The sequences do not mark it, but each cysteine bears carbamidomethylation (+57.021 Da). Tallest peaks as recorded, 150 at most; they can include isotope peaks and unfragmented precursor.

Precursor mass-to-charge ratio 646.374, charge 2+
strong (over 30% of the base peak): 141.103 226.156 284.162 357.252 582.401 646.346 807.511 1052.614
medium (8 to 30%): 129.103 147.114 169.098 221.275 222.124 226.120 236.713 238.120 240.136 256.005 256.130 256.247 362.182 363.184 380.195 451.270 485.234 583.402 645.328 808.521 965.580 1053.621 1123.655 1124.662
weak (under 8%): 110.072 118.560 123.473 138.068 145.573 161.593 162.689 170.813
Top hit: APASSAPQPKPLK
Conf.: 0.99
Other candidates: none
Elemental formula: C58H98N16O17 | Calculated mass: 1290.7296 Da | Backbone bonds with an ion: 7 of 12 | Protein: Leucine-rich repeat-containing protein 41 (LRRC41, Q15345) | Location: 377-389 | Organism: Homo sapiens | Observed mass: 1290.733 Da | Residues whose order the peaks leave open: A1-P2, S5-A6, P7-Q8, P9-K10, P11-L12
Fragment matches:
ion	m/z
y1-H2O	129.103
a2	141.103
y1	147.114
b2	169.098
b3-H2O	222.124
internal PQ	226.120
internal PK	226.156
internal PAS-H2O	238.120
b3	240.136
internal PAS	256.130
y3	357.252
internal PQPK	451.270
b6	485.234
y5	582.401
y5 13C	583.402
y7	807.511
y7 13C	808.521
y9	965.580
y10	1052.614
y10 13C	1053.621
y11	1123.655
y11 13C	1124.662

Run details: The biological material was derived from Homo sapiens. The digest was prepared with trypsin. MS/MS fragmentation: HCD.